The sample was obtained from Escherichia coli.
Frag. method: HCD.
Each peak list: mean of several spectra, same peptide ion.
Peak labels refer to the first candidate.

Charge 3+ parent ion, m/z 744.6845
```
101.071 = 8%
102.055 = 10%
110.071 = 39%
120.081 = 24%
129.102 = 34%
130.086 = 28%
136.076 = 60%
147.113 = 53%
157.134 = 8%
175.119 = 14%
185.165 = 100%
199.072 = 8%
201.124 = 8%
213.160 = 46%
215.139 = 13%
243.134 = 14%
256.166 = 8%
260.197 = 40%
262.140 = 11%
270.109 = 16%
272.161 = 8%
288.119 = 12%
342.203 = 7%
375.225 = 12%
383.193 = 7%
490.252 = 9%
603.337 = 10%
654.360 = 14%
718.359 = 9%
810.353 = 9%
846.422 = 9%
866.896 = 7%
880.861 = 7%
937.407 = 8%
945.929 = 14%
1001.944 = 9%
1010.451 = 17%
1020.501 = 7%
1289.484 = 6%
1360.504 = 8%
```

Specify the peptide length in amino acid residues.
21 residues long.

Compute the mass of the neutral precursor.
2231.032 Da [(m/z − 1.00728) × 3].

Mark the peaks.
102.055 is imm. E; 110.071 is imm. H; 129.102 is y1-H2O; 130.086 is y1-NH3; 147.113 is y1; 185.165 is a2; 213.160 is b2; 215.139 is int LE-CO; 243.134 is int LE; 256.166 is int AIA; 260.197 is y2; 270.109 is int ESA-H2O; 272.161 is int SAI; 288.119 is int ESA; 342.203 is b3; 375.225 is y3; 490.252 is y4; 603.337 is y5; 718.359 is y6; 810.353 is y15^2; 846.422 is y8; 866.896 is y16^2; 937.407 is y18-NH3^2; 945.929 is y18^2; 1001.944 is y19-NH3^2; 1010.451 is y19^2; 1020.501 is b10

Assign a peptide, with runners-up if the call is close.
VLESAIANAEHNDGADIDDLK plus a sodium ion in place of a proton (+21.982 Da), site not determined
Chance of being right: 0.99

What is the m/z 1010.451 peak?
m/z 1010.451 is due to y19^2, that is, the last 19 residues (ESAIANAEHNDGADIDDLK), charge 2+.

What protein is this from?
Large ribosomal subunit protein uL22 (rplV, P61175), residues 50 to 70.